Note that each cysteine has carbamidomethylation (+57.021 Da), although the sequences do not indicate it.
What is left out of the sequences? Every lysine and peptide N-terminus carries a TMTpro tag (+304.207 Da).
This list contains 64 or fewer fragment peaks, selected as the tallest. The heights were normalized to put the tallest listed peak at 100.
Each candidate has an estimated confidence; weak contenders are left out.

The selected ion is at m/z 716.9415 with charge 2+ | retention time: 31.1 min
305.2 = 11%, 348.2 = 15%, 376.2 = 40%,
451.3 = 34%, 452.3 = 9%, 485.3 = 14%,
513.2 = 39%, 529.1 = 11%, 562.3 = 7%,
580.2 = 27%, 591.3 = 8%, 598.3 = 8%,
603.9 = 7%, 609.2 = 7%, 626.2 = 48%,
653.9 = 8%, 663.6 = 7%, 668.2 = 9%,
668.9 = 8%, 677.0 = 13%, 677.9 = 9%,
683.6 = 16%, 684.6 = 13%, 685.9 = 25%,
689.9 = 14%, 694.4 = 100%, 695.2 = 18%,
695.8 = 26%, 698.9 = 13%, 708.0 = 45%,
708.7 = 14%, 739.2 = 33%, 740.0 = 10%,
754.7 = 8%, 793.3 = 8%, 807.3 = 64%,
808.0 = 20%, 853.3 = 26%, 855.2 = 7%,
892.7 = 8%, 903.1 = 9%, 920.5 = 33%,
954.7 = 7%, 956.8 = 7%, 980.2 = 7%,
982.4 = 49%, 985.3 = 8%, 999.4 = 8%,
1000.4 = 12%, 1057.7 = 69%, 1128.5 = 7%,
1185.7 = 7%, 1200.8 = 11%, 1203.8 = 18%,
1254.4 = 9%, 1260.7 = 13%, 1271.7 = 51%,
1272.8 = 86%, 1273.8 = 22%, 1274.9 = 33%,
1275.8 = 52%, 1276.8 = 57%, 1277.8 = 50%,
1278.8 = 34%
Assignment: AHLINEK (prob. 0.99)
PTMs: only the fixed ones
Elemental formula: C52[13C]14H111N13[15N]4O17
Calculated mass: 1431.8695 Da
Precursor mass error: -0.7 ppm
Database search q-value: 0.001
Neutral mass: 1431.868 Da
Peptide ends: one end was not made by the enzyme
Fragment ions:
305.2 = 11% n/a, 348.2 = 15% a1, 376.2 = 40% b1,
451.3 = 34% y1, 452.3 = 9% y1 13C, 485.3 = 14% a2,
513.2 = 39% b2, 529.1 = 11% n/a, 562.3 = 7% y2-H2O,
580.2 = 27% y2, 591.3 = 8% n/a, 598.3 = 8% a3,
603.9 = 7% n/a, 609.2 = 7% b3-NH3, 626.2 = 48% b3,
653.9 = 8% n/a, 663.6 = 7% n/a, 668.2 = 9% n/a,
668.9 = 8% n/a, 677.0 = 13% n/a, 677.9 = 9% n/a,
683.6 = 16% n/a, 684.6 = 13% n/a, 685.9 = 25% n/a,
689.9 = 14% n/a, 694.4 = 100% y3, 695.2 = 18% y3 13C,
695.8 = 26% n/a, 698.9 = 13% n/a, 708.0 = 45% precursor-H2O++,
708.7 = 14% n/a, 739.2 = 33% b4, 740.0 = 10% b4 13C,
754.7 = 8% n/a, 793.3 = 8% n/a, 807.3 = 64% y4,
808.0 = 20% n/a, 853.3 = 26% b5, 855.2 = 7% n/a,
892.7 = 8% n/a, 903.1 = 9% n/a, 920.5 = 33% y5,
954.7 = 7% n/a, 956.8 = 7% n/a, 980.2 = 7% n/a,
982.4 = 49% b6, 985.3 = 8% n/a, 999.4 = 8% n/a,
1000.4 = 12% n/a, 1057.7 = 69% y6, 1128.5 = 7% n/a,
1185.7 = 7% n/a, 1200.8 = 11% n/a, 1203.8 = 18% n/a,
1254.4 = 9% n/a, 1260.7 = 13% n/a, 1271.7 = 51% n/a,
1272.8 = 86% n/a, 1273.8 = 22% n/a, 1274.9 = 33% n/a,
1275.8 = 52% n/a, 1276.8 = 57% n/a, 1277.8 = 50% n/a,
1278.8 = 34% n/a

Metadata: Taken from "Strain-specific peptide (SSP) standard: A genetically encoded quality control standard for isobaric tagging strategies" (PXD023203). Species of origin: Mus musculus. Proteins were subjected to digestion with trypsin. Instrument and fragmentation method: Orbitrap Eclipse, CID. Fragment tolerance: 0.5 m/z.